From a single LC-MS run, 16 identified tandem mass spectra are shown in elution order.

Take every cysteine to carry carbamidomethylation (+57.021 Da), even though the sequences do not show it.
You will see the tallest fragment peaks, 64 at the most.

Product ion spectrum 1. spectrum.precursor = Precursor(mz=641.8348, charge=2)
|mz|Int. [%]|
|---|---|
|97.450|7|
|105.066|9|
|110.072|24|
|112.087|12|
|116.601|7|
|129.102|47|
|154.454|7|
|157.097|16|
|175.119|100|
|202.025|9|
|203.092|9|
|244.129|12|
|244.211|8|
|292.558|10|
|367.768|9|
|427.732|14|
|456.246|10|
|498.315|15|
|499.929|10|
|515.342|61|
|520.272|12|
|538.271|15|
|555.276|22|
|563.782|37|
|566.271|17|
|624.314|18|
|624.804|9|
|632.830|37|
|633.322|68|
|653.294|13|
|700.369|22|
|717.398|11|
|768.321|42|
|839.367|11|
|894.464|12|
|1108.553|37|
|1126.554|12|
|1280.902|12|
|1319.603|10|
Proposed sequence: GVSQGHSDAIRR (confident, 99%)
Modified residues: none; Molecular formula: C51H87N21O18; Precursor error: +1.0 ppm; Backbone bonds with an ion: 9 of 11; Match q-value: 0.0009
Fragment annotation: immonium H 110.072; immonium R-NH3 112.087; a2 129.102; b2 157.097; y1 175.119; b3 244.129; y7 2+ 427.732; y8 2+ 456.246; y4-NH3 498.315; y4 515.342; y9 2+ 520.272; a6 538.271; y10-NH3 2+ 555.276; y10 2+ 563.782; b6 566.271; precursor-H2O 2+ 632.830; precursor-NH3 2+ 633.322; b7 653.294; y6-NH3 700.369; y6 717.398; b8 768.321; b9 839.367; y8-NH3 894.464; b11 1108.553; y10 1126.554

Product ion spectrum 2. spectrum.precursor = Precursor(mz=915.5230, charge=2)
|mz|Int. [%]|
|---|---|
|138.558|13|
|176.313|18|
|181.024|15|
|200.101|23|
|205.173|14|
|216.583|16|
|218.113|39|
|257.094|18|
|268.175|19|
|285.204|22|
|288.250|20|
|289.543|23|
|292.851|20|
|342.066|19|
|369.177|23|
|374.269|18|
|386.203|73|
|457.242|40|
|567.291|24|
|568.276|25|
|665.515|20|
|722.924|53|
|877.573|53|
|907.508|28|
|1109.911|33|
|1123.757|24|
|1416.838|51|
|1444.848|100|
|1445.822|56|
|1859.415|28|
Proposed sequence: KRPKPAAKPAAEQAPAQA (fairly confident, 90%)
Modified residues: none; Molecular formula: C80H136N26O23; Precursor error: +2.3 ppm; Backbone bonds with an ion: 5 of 17; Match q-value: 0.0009
Fragment annotation: y2 218.113; b2-NH3 268.175; b2 285.204; y4-NH3 369.177; y4 386.203; y5 457.242; y6-NH3 568.276; b14 2+ 722.924; b8 877.573; a14 1416.838; b14 1444.848

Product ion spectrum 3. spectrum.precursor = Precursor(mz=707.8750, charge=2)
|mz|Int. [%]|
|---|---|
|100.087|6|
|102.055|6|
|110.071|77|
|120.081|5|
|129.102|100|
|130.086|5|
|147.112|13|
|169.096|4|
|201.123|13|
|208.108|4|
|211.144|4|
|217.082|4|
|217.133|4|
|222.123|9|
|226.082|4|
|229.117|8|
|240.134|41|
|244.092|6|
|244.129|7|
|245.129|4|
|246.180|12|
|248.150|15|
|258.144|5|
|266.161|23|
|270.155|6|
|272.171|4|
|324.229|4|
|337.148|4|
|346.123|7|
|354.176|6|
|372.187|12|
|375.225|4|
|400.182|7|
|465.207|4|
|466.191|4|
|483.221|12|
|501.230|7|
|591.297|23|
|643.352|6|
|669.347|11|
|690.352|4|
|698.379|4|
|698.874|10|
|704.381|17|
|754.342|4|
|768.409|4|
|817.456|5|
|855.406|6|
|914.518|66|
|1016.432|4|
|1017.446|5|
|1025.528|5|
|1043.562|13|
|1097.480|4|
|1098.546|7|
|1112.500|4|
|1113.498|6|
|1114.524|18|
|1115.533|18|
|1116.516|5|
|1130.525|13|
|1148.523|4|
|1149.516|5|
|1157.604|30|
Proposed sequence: EKNEPIISEEVK (confident, 99%)
Modified residues: none; Molecular formula: C61H103N15O23; Precursor error: +0.2 ppm; Backbone bonds with an ion: 9 of 11; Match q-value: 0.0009
Fragment annotation: a1 102.055; y1-H2O 129.102; y1-NH3 130.086; y1 147.112; b2-H2O 240.134; y2 246.180; b2 258.144; PII internal 324.229; SEE internal 346.123; b3-H2O 354.176; b3 372.187; y3 375.225; b4-H2O 483.221; b4 501.230; y5 591.297; y11 2+ 643.352; PIISEE internal 669.347; precursor-H2O 2+ 698.874; y6 704.381; y8 914.518; y9 1043.562; y10 1157.604

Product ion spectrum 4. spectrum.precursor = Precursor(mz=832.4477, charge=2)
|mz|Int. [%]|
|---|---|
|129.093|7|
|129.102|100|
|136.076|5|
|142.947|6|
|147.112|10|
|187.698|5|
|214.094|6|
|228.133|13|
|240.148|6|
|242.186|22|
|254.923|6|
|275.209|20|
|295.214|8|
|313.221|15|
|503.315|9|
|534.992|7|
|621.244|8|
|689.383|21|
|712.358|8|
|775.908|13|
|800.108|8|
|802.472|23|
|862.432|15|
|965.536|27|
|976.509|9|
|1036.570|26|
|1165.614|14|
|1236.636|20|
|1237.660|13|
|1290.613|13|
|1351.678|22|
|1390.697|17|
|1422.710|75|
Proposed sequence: LKADAEAYLGEEVKK (confident, 99%)
Modified residues: none; Molecular formula: C74H122N18O25; Precursor error: -1.2 ppm; Backbone bonds with an ion: 13 of 14; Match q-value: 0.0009
Fragment annotation: y1-H2O 129.102; immonium Y 136.076; y1 147.112; b2 242.186; y2 275.209; b3-H2O 295.214; b3 313.221; y4 503.315; y6 689.383; y14 2+ 775.908; y7 802.472; b8 862.432; y8 965.536; y9 1036.570; y10 1165.614; y11 1236.636; b12 1290.613; y12 1351.678; y13 1422.710

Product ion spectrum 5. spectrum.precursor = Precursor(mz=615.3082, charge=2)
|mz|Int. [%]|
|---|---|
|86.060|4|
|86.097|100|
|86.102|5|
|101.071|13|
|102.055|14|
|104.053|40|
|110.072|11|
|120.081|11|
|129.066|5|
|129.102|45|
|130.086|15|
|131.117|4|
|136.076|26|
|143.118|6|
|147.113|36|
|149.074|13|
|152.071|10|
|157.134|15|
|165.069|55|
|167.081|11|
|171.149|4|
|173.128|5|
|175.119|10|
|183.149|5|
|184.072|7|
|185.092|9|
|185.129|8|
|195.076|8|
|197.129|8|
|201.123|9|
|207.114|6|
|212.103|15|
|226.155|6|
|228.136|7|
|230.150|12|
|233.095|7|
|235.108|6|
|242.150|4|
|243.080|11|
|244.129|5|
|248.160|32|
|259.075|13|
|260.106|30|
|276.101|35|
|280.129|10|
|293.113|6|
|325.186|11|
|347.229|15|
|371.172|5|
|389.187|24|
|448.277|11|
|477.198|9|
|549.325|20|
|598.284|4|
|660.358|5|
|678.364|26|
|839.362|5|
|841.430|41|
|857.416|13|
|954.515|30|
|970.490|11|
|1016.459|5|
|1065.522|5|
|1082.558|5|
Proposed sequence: M[Oxidation]QLYETTVTK (confident, 99%)
Modified residues: oxidation on M1; Molecular formula: C53H88N12O19S; Precursor error: +0.7 ppm; Backbone bonds with an ion: 8 of 9; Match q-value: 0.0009
Fragment annotation: immonium L/I 86.097; immonium Q 101.071; immonium E 102.055; immonium M 104.053; y1-H2O 129.102; y1-NH3 130.086; immonium Y 136.076; y1 147.113; TV-CO internal 173.128; TV internal 201.123; b2-CH4SO 212.103; y2-H2O 230.150; QL internal 242.150; y2 248.160; b2-NH3 259.075; b2 276.101; YE internal 293.113; b3-CH4SO 325.186; y3 347.229; b3-H2O 371.172; b3 389.187; y4 448.277; y5 549.325; y6-H2O 660.358; y6 678.364; y7 841.430; y8 954.515

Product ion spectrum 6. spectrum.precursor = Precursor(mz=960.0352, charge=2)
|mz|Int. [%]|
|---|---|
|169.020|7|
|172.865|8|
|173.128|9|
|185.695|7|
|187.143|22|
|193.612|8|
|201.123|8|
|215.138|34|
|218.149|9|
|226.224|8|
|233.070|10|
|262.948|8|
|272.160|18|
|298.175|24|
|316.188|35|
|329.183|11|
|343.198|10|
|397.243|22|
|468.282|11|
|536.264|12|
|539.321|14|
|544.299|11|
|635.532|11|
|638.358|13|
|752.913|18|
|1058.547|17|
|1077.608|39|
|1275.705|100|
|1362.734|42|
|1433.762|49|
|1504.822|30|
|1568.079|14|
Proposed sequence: TITVAASPTPHAEILAQAK (fairly confident, 90%)
Modified residues: none; Molecular formula: C85H143N23O27; Precursor error: +1.8 ppm; Backbone bonds with an ion: 8 of 18; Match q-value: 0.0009
Fragment annotation: a2 187.143; y2-NH3 201.123; b2 215.138; y2 218.149; TVA internal 272.160; b3-H2O 298.175; b3 316.188; y3-NH3 329.183; TVAA internal 343.198; b4-H2O 397.243; b5-H2O 468.282; b6-H2O 539.321; y12 2+ 638.358; y15 2+ 752.913; b11-H2O 1058.547; y10 1077.608; y12 1275.705; y13 1362.734; y14 1433.762; y15 1504.822

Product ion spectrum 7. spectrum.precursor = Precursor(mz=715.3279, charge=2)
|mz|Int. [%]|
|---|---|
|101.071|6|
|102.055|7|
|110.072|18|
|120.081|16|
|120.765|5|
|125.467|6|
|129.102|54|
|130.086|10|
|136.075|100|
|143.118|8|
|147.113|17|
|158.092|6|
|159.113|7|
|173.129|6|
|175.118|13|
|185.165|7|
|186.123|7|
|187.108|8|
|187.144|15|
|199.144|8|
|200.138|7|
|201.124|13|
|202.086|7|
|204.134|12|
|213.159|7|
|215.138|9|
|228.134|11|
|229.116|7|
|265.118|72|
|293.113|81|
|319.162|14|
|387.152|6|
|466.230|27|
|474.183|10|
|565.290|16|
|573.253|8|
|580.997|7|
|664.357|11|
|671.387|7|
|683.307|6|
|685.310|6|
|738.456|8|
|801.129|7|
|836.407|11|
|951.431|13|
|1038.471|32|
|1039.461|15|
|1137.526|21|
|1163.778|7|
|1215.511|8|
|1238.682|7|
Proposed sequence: YEVSDGDVVFDGK (confident, 99%)
Modified residues: none; Molecular formula: C63H92N14O24; Precursor error: +0.2 ppm; Backbone bonds with an ion: 10 of 12; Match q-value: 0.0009
Fragment annotation: immonium E 102.055; immonium F 120.081; y1-H2O 129.102; y1-NH3 130.086; immonium Y 136.075; y1 147.113; y2-H2O 186.123; y2-NH3 187.108; VV internal 199.144; EV-CO internal 201.124; y2 204.134; EV internal 229.116; a2 265.118; b2 293.113; y3 319.162; DGDV internal 387.152; y4 466.230; y5 565.290; y6 664.357; y8 836.407; y9 951.431; y10 1038.471; y11 1137.526

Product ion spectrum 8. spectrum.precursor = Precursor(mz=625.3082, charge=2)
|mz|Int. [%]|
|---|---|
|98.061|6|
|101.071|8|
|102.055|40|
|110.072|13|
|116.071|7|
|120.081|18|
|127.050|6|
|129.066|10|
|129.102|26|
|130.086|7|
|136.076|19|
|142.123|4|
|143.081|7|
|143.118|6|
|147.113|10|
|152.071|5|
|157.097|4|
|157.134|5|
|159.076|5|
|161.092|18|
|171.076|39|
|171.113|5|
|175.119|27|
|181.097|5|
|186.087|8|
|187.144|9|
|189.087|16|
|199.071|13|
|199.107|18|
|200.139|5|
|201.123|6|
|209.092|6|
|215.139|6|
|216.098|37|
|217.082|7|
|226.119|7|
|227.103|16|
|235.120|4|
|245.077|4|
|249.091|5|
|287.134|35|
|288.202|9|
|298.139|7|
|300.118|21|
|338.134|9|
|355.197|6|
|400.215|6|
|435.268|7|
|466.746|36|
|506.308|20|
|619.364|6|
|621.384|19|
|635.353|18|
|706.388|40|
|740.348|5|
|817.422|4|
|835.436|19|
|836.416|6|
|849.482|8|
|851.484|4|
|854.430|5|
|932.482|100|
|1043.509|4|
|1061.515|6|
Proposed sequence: TSEPEAEAFLR (confident, 99%)
Modified residues: none; Molecular formula: C54H84N14O20; Precursor error: +2.6 ppm; Backbone bonds with an ion: 9 of 10; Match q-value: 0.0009
Fragment annotation: immonium E 102.055; immonium F 120.081; a2 161.092; b2-H2O 171.076; y1 175.119; b2 189.087; SE-H2O internal 199.071; EP-CO internal 199.107; EP-H2O internal 209.092; SE internal 217.082; EP internal 227.103; y2 288.202; PEA internal 298.139; b3-H2O 300.118; y3 435.268; y8 2+ 466.746; y4 506.308; y5 635.353; y6 706.388; y7-H2O 817.422; y7 835.436; y8 932.482; y9-H2O 1043.509; y9 1061.515

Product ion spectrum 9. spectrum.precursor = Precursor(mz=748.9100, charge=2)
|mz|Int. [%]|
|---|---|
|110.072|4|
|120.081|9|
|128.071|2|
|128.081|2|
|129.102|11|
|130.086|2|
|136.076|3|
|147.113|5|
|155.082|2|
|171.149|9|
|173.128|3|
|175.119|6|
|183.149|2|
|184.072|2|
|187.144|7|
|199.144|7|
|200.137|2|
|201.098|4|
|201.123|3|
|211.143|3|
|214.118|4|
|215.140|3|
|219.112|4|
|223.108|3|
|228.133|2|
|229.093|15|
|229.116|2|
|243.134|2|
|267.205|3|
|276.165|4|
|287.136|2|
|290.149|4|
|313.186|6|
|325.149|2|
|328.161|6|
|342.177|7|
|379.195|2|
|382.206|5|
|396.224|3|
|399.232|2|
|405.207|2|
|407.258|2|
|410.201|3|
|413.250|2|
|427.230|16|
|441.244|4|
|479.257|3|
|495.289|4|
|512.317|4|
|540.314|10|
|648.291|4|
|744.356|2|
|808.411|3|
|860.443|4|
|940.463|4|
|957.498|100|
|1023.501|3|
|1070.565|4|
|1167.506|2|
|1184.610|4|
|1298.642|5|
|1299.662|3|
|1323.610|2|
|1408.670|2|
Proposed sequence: VVNNIPLVNEETR (confident, 99%)
Modified residues: none; Molecular formula: C64H109N19O22; Precursor error: +4.0 ppm; Backbone bonds with an ion: 9 of 12; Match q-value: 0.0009
Fragment annotation: a2 171.149; y1 175.119; IP-CO internal 183.149; b2 199.144; NI-CO internal 200.137; NN-CO internal 201.098; IP internal 211.143; VN internal 214.118; NI internal 228.133; NN internal 229.093; y2 276.165; b3 313.186; VNN internal 328.161; NNI internal 342.177; a4 399.232; y3 405.207; b4-NH3 410.201; b4 427.230; VNNI internal 441.244; y8 2+ 479.257; a5 512.317; b5 540.314; y5 648.291; y7 860.443; y8-NH3 940.463; y8 957.498; y9 1070.565; y10 1184.610

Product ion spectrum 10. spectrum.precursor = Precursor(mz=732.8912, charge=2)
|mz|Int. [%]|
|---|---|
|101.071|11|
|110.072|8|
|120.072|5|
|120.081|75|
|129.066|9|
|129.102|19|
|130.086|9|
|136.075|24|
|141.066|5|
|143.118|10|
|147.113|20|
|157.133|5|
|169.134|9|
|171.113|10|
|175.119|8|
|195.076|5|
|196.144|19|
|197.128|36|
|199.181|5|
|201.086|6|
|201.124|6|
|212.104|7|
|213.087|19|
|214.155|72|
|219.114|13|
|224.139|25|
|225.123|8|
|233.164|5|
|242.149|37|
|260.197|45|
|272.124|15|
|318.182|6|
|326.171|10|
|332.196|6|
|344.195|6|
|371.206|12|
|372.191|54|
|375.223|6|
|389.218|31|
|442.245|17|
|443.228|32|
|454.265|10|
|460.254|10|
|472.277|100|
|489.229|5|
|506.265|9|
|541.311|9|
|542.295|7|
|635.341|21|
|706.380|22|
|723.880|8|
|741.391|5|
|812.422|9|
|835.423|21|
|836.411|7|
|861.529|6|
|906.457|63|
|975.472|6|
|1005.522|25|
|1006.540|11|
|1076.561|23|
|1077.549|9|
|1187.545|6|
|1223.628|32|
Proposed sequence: QLFAVAEAYPDLK (confident, 99%)
Modified residues: none; Molecular formula: C69H105N15O20; Precursor error: +1.2 ppm; Backbone bonds with an ion: 11 of 12; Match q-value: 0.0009
Fragment annotation: a1 101.071; immonium F 120.081; y1-H2O 129.102; y1-NH3 130.086; immonium Y 136.075; AV-CO internal 143.118; y1 147.113; AV internal 171.113; AE internal 201.086; PD internal 213.087; a2 214.155; FA internal 219.114; b2-H2O 224.139; b2-NH3 225.123; b2 242.149; y2 260.197; AEA internal 272.124; FAV internal 318.182; PDL internal 326.171; LFA internal 332.196; b3-H2O 371.206; b3-NH3 372.191; y3 375.223; b3 389.218; b4-H2O 442.245; b4-NH3 443.228; y4-H2O 454.265; b4 460.254; y4 472.277; b5-H2O 541.311; b5-NH3 542.295; y5 635.341; y6 706.380; precursor-H2O 2+ 723.880; b7-H2O 741.391; b8-H2O 812.422; y7 835.423; y8 906.457; y9 1005.522; y10 1076.561; y11 1223.628

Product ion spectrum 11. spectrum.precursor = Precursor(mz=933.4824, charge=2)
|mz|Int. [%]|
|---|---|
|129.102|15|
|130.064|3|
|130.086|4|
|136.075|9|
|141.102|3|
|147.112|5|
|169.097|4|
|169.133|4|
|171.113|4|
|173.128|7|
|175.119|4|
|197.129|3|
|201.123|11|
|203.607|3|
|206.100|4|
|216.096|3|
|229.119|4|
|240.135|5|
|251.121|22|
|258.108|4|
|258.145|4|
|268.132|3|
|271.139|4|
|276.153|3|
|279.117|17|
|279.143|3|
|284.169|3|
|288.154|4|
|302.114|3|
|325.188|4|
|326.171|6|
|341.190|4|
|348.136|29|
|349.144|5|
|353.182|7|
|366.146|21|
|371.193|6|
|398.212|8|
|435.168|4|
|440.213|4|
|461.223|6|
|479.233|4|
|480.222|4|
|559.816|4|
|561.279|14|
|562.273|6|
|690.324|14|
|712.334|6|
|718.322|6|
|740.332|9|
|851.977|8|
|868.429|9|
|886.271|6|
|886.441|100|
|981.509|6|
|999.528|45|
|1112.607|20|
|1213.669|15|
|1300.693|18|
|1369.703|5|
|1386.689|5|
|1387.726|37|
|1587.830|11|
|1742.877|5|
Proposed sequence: MFSISSTIIPVEYGGHK (confident, 99%)
Modified residues: none; Molecular formula: C85H132N20O25S; Precursor error: +5.9 ppm; Backbone bonds with an ion: 14 of 16; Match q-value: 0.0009
Fragment annotation: y1-H2O 129.102; y1-NH3 130.086; immonium Y 136.075; y1 147.112; PV-CO internal 169.133; SI-CO internal 173.128; PV internal 197.129; SI internal 201.123; VE internal 229.119; a2 251.121; b2 279.117; y2 284.169; SIS internal 288.154; PVE internal 326.171; y3 341.190; b3-H2O 348.136; b3 366.146; y4 398.212; b4-H2O 461.223; b4 479.233; y5 561.279; y6 690.324; y8-H2O 868.429; y8 886.441; y9-H2O 981.509; y9 999.528; y10 1112.607; y11 1213.669; y12 1300.693; y13-H2O 1369.703; y13 1387.726; y15 1587.830

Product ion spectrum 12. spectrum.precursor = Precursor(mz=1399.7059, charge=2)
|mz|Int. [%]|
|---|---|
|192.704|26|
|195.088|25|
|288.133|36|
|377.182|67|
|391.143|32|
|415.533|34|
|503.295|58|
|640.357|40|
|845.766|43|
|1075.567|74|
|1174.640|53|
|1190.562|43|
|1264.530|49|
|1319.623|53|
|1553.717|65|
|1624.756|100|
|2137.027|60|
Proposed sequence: ASFALTAGDKLVAAYEYCNLHGLWK (fairly confident, 90%)
Modified residues: only the fixed ones; Molecular formula: C129H192N32O36S; Precursor error: +2.7 ppm; Backbone bonds with an ion: 9 of 24; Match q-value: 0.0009
Fragment annotation: HG internal 195.088; b3-H2O 288.133; b4 377.182; y4 503.295; y5 640.357; b11 1075.567; b12 1174.640; y9 1190.562; y10 1319.623; y12 1553.717; y13 1624.756; y18 2137.027

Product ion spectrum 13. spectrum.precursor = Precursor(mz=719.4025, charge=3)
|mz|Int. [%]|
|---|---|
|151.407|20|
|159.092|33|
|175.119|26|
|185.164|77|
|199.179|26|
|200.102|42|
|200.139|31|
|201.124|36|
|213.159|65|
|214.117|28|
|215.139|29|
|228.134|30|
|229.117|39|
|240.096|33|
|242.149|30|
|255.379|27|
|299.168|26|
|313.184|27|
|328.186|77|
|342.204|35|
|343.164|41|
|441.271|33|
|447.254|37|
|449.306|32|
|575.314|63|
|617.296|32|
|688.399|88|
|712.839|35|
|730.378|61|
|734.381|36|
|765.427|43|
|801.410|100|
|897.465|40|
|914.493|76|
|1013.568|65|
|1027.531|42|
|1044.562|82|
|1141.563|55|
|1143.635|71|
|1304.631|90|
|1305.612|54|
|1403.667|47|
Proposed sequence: SDKATNIALVVNEILQNSVK (fairly confident, 90%)
Modified residues: none; Molecular formula: C93H162N26O32; Precursor error: +0.4 ppm; Backbone bonds with an ion: 9 of 19; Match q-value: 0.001
Fragment annotation: VVN internal 313.184; VNE internal 343.164; y4 447.254; y5 575.314; b6 617.296; y6 688.399; b7 730.378; b8 801.410; b9-NH3 897.465; b9 914.493; b10 1013.568; y9-NH3 1027.531; y9 1044.562; y10 1143.635

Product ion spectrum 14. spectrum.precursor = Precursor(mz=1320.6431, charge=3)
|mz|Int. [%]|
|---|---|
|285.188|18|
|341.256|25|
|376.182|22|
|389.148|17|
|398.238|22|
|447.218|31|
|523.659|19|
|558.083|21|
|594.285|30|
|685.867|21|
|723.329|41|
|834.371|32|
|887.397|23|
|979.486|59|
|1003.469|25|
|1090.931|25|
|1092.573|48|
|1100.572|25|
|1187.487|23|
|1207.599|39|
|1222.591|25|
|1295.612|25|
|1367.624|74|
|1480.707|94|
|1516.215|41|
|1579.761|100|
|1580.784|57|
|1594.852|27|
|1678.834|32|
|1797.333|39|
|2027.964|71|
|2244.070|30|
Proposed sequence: VGVIGAGTM[Oxidation]GAGIAQAFAQTDGYEVVLCDIKQEFADGGK (fairly confident, 90%)
Modified residues: oxidation on M9; Molecular formula: C172H271N45O58S2; Precursor error: -0.2 ppm; Backbone bonds with an ion: 15 of 38; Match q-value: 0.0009
Fragment annotation: y4 376.182; LCD internal 389.148; y5 447.218; y6 594.285; y7 723.329; y8-NH3 834.371; y9 979.486; y10 1092.573; b13 1100.572; y11 1207.599; y23 2+ 1295.612; y12 1367.624; y13 1480.707; y14 1579.761; y15 1678.834; y18 2027.964; y20 2244.070

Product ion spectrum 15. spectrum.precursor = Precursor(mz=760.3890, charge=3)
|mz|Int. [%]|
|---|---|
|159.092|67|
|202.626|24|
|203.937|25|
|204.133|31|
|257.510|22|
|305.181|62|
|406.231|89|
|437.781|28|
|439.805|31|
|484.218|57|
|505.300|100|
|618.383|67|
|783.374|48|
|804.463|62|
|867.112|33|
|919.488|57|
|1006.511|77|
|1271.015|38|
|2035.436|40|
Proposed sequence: LTYPWEALADLSDWIVTTGK (fairly confident, 90%)
Modified residues: none; Molecular formula: C107H159N23O32; Precursor error: -3.1 ppm; Backbone bonds with an ion: 8 of 19; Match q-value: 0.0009
Fragment annotation: immonium W 159.092; y2 204.133; y3 305.181; y4 406.231; PWEA internal 484.218; y5 505.300; y6 618.383; y7 804.463; y8 919.488; y9 1006.511

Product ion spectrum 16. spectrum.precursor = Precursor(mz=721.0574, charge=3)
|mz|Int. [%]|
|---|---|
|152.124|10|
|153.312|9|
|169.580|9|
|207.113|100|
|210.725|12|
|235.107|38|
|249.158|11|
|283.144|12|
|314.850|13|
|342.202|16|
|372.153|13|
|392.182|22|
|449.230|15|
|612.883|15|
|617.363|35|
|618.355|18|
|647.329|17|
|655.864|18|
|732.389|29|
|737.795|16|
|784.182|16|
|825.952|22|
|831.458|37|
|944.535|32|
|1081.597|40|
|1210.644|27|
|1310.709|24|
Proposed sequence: SFYLDLLVEHIVDSLLER (fairly confident, 90%)
Modified residues: none; Molecular formula: C100H157N23O30; Precursor error: +1.7 ppm; Backbone bonds with an ion: 8 of 17; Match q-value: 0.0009
Fragment annotation: a2 207.113; b2 235.107; LDL internal 342.202; YLD internal 392.182; y5 617.363; y6 732.389; y14 2+ 825.952; y7 831.458; y8 944.535; y9 1081.597; y10 1210.644

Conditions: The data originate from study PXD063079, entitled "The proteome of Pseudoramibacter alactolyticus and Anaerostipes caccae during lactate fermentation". Species listed for the study: Anaerostipes caccae and Pseudoramibacter alactolyticus. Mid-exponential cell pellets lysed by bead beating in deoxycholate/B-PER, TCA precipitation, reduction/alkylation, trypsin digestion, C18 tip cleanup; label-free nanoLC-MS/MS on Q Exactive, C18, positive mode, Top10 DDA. Digested with trypsin. Instrument = Q Exactive; fragmentation = HCD.